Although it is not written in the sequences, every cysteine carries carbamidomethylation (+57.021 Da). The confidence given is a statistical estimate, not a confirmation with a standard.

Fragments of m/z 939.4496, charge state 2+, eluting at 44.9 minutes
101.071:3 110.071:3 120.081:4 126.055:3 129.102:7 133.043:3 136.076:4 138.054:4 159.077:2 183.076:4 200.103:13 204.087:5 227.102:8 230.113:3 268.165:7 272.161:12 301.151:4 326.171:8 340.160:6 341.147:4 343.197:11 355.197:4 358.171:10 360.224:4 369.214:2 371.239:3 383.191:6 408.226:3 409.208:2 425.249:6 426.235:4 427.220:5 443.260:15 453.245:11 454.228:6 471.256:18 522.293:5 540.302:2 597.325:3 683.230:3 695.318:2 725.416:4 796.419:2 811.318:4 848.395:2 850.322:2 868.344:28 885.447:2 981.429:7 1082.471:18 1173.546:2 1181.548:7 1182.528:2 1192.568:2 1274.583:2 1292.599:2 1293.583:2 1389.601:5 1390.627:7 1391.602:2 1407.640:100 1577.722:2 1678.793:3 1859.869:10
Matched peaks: y13 (1407.640), y8 (868.344), y10 (1082.471), b5 (471.256), a5 (443.260), b2 (200.103), TGL internal (272.161), b5-H2O (453.245), b4 (358.171), PE internal (227.102), PEV internal (326.171), y11 (1181.548), y9 (981.429), GLP internal (268.165), b4-H2O (340.160), b5-NH3 (454.228), PEVT internal (427.220), b2-NH3 (183.076), b3 (301.151), b4-NH3 (341.147), y7 (811.318), C(cam) immonium (133.043), Q immonium (101.071), y6 (683.230), y16 (1678.793), PEVTIG internal (597.325), QT internal (230.113), TGLP internal (369.214), b8 (796.419), y13-H2O^2+ (695.318), PEVTI internal (540.302), TG internal (159.077)
Proposed sequence: AQTGLPEVTIGKCSSNTD (99%)
Precursor error: +0.5 ppm | Explained intensity: 72% | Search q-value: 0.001 | From protein: BPI fold-containing family A member 2 (Bpifa2, P07743) | Residues: 149-166 | Observed mass: 1876.885 Da

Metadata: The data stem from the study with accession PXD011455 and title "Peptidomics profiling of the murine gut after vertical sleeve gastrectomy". Species: Mus musculus. Experimental condition: extract: 80% acetonitrile supernatant, HLB solid phase extraction, reduced and alkylated peptides. No protease was added before measurement. The mass spectrometer used for acquisition was Q Exactive.